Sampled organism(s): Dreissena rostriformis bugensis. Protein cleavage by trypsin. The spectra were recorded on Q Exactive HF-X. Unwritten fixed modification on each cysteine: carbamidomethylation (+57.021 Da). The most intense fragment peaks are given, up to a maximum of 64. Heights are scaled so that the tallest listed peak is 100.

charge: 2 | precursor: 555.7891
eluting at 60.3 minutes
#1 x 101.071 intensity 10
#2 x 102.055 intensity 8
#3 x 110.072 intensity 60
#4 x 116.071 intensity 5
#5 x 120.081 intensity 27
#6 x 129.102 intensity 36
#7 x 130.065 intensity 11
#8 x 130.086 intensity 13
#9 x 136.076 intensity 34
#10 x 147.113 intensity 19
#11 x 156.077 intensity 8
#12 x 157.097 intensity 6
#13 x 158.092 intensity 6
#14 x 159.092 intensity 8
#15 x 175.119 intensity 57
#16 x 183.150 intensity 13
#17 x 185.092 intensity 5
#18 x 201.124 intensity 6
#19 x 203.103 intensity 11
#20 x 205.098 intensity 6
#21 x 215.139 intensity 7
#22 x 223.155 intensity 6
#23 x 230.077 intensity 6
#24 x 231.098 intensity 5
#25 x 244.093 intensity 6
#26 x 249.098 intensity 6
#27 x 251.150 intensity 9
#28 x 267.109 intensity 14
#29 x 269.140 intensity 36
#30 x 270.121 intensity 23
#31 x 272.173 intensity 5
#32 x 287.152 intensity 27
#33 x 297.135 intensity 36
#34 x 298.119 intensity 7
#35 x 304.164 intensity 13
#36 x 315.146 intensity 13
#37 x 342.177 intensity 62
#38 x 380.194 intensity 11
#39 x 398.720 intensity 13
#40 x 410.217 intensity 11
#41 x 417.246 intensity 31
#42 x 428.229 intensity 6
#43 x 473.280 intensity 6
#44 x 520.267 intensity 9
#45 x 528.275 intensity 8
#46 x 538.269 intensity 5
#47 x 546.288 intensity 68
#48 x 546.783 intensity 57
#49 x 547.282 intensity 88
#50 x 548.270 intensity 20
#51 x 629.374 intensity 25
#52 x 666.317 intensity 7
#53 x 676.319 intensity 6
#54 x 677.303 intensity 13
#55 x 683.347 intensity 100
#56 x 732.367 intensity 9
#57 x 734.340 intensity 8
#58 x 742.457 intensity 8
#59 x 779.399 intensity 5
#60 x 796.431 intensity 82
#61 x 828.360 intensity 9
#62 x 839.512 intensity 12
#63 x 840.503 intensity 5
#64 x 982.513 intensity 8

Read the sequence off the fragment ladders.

Precursor m/z 555.7891 at 2+ works out to 1109.564 Da neutral mass.

y series, reading in from the C-terminus, initial value water plus a proton (19.018):
y1 175.119: +156.101 = R
y2 304.164: +129.045 = E
y3 417.246: +113.082 = L/I
y4 546.288: +129.042 = E
y5 683.347: +137.059 = H
y6 796.431: +113.084 = L/I
y7 982.513: +186.082 = W
MH+ exceeds the last y ion by 128.06, corresponding to Q

The b ladder begins at 1.007 (a proton) and is read from the N-terminus:
b2 315.146: +314.139 = possibly Q + W
b3 428.229: +113.083 = L/I

Match = QWLHEIER, mass (calc.) = 1109.562 Da. The ladders do not distinguish L from I.

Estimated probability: 99%
Peak assignments:
- y1 +R, 175.119
- y2 +E, 304.164
- y3 +I, 417.246
- y4 +E, 546.288
- y5 +H, 683.347
- y5++, 342.177
- y6 +L, 796.431
- y6++, 398.720
- y7 +W, 982.513
- b2 +QW, 315.146
- b3 +L, 428.229
- y1-NH3, 158.092
- y4-H2O, 528.275
- y5-NH3, 666.317
- y6-NH3, 779.399
- b2-H2O, 297.135
- b2-NH3, 298.119
- b3-H2O, 410.217
- b5-H2O, 676.319
- b5-NH3, 677.303
- a1, 101.071
- a2, 287.152
- p-H2O++, 546.783
- internal-LH-CO, 223.155
- internal-HE-H2O, 249.098
- internal-LH, 251.150
- internal-HE, 267.109
- internal-LHE, 380.194
- Imm-E, 102.055
- Imm-H, 110.072
- Imm-W, 159.092